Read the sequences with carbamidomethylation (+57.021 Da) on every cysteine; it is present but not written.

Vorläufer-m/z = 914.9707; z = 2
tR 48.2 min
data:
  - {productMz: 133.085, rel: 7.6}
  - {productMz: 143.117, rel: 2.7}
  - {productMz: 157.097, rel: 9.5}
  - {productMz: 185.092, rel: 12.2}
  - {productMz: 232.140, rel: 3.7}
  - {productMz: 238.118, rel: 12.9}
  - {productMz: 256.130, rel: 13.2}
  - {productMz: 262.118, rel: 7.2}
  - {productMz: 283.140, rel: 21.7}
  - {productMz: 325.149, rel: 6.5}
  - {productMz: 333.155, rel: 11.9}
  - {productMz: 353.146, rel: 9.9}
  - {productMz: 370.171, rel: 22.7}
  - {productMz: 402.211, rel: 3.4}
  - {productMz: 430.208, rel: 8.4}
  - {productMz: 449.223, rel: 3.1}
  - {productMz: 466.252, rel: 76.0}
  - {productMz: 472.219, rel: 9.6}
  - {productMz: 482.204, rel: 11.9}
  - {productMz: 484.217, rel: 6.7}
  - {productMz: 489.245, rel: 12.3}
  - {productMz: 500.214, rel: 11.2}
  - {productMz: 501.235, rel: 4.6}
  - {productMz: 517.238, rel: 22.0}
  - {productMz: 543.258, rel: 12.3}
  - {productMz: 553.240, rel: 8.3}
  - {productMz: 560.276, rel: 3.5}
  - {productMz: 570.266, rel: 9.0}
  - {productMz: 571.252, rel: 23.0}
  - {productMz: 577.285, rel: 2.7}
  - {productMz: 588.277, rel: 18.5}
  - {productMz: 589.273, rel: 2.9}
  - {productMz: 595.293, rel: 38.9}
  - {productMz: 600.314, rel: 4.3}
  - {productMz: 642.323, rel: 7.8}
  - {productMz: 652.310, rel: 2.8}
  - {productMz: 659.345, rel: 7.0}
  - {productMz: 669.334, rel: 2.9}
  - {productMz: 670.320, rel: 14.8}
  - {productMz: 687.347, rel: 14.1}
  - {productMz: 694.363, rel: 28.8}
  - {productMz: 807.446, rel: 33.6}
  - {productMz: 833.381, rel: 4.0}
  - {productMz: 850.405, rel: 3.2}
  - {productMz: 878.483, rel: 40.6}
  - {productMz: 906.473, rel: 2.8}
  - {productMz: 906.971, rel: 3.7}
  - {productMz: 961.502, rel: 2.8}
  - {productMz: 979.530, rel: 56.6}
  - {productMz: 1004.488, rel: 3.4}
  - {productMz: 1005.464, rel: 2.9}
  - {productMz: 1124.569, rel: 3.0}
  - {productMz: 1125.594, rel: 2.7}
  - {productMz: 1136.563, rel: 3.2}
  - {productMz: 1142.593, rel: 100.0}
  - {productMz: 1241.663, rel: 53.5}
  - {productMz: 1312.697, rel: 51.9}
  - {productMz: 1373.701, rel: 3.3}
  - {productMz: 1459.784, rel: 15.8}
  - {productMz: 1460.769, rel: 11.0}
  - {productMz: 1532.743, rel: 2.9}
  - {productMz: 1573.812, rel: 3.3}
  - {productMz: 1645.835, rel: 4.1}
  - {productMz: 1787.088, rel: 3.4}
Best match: SPANFAVYTALVEPHGR (99%)
Modifications: none | Chemical formula: C83H125N23O24 | Theoretical neutral mass: 1827.9268 Da | Share of listed intensity explained: 83% | Cleavages seen: 13 of 16 | From protein: Serine hydroxymethyltransferase, cytosolic (SHMT1, P34896) | Position in protein: 121-137 | Organism: Homo sapiens | Neutral mass: 1827.927 Da | Order not shown by the fragments: S1-P2, P14-H15, G16-R17
Fragment annotation: 157.10 [a2], 185.09 [b2], 232.14 [y2], 238.12 [b3-H2O], 256.13 [b3], 262.12 [NF internal], 283.14 [PAN internal], 333.16 [ANF internal], 353.15 [b4-NH3], 370.17 [b4], 430.21 [PANF internal], 449.22 [y4-NH3], 466.25 [y4], 489.25 [a5], 500.21 [b5-NH3], 517.24 [b5], 570.27 [b6-H2O], 571.25 [b6-NH3], 577.29 [y5-H2O], 588.28 [b6], 595.29 [y5], 600.31 [PANFAV internal], 669.33 [b7-H2O], 670.32 [b7-NH3], 687.35 [b7], 694.36 [y6], 807.45 [y7], 833.38 [b8-NH3], 850.41 [b8], 878.48 [y8], 979.53 [y9], 1004.49 [b10-H2O], 1005.46 [b10-NH3], 1142.59 [y10], 1241.66 [y11], 1312.70 [y12], 1573.81 [y14]

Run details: Organism: Homo sapiens. MS/MS fragmentation: HCD.